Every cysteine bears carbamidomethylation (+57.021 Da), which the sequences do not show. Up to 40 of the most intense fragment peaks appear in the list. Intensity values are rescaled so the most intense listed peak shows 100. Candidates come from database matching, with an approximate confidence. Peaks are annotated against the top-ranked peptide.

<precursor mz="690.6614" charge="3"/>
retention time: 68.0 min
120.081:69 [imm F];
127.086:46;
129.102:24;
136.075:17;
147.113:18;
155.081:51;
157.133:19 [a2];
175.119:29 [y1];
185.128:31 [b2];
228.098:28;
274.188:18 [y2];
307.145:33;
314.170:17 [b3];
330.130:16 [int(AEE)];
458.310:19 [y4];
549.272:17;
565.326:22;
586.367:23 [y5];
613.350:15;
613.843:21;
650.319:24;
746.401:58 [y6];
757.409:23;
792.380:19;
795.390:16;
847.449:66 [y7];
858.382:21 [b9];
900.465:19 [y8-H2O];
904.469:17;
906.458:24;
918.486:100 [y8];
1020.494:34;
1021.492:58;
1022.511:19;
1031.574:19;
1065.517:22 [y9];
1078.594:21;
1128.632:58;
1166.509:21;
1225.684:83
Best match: LAEEAEASGFM(+15.99)ATCQAIVR (prob. 99%)
Mods: oxidation on M11
Elemental formula: C86H140N24O31S2
Theoretical neutral mass: 2068.9558 Da
Error: +3.2 ppm
Backbone bonds with an ion: 11 of 18
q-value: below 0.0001
Species: Toxoplasma gondii
Observed mass: 2068.962 Da

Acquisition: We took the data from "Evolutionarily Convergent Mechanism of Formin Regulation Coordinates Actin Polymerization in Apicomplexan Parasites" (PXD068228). The material is from Toxoplasma gondii ME49. For digestion, trypsin was used. Instrument: Orbitrap Eclipse.